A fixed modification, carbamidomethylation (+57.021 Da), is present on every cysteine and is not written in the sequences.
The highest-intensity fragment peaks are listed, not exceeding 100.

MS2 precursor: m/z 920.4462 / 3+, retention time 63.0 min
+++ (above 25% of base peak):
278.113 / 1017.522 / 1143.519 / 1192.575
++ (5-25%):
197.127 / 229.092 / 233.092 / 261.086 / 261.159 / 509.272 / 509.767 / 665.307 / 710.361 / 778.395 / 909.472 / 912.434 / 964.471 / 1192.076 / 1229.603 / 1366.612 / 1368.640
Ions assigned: int(VP) = 197.127; b(2)-NH3 = 261.086; y(3) = 261.159; b(2) = 278.113; y(9)²⁺ = 509.272; y(9) = 1017.522; y(22)²⁺ = 1192.076; y(22)²⁺ M+1 = 1192.575; y(11) = 1229.603
Likeliest peptide: YNVPTGFGIHQAMNPDPYRGPWGGK (uncertain)
Measured neutral mass: 2758.317 Da

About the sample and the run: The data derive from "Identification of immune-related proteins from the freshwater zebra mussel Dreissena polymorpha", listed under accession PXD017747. Sample from Dreissena polymorpha. Proteins were proteolysed with trypsin. The peptides were measured on Q Exactive HF.